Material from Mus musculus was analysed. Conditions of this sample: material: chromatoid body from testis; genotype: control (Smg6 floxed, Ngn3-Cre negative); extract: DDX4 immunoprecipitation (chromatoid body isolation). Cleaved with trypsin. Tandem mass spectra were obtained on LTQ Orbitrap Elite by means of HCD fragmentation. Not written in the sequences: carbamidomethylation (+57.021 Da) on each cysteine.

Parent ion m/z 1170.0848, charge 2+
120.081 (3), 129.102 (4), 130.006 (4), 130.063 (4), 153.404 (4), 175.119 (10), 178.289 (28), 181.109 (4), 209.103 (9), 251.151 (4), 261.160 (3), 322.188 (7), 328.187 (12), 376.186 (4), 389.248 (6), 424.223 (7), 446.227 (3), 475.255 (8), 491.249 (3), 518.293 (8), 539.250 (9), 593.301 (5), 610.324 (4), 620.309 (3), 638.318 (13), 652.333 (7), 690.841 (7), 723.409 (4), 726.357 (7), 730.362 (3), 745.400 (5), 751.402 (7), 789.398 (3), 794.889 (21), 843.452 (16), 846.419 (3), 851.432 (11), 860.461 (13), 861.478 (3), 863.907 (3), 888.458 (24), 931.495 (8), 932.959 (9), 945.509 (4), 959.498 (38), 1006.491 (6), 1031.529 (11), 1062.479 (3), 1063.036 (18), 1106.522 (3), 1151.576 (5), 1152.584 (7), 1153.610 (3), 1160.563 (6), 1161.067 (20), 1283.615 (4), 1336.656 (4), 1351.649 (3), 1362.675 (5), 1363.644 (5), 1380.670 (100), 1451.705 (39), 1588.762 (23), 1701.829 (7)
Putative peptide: VDLFYLHAPDHSTPVEETLR
Reliability: 99%
Modified residues: none
Molecular formula: C106H159N27O33
Mass error: -1.8 ppm
From protein: Aflatoxin B1 aldehyde reductase member 2 (Akr7a2, Q8CG76)
Position in protein: 143-162
Species: Mus musculus
Observed mass: 2338.155 Da
Fragment matches: 1380.670 (y12), 1451.705 (y13), 959.498 (b8), 888.458 (b7), 1588.762 (y14), 794.889 (y14++), 1161.067 (precursor-H2O++), 1063.036 (y18++), 843.452 (y7), 638.318 (b5), 860.461 (a7), 328.187 (b3), 1031.529 (y9), 851.432 (y15++), 175.119 (y1), 539.250 (internal-DLFY), 209.103 (internal-HA), 932.959 (y16++), 931.495 (a8), 518.293 (y4), 475.255 (b4), 1152.584 (y10-NH3 iso1), 690.841 (y12++), 726.357 (y13++), 751.402 (b6), 424.223 (internal-LFY), 322.188 (internal-LHA), 1701.829 (y15), 389.248 (y3), 1006.491 (y17++), 1363.644 (y12-NH3), 1362.675 (y12-H2O), 1151.576 (y10-NH3), 610.324 (a5), 181.109 (internal-HA-CO), 723.409 (a6), 251.151 (internal-LH), 376.186 (internal-DLF), 1283.615 (y11), 261.160 (internal-LF), 620.309 (b5-H2O), 120.081 (imm(F))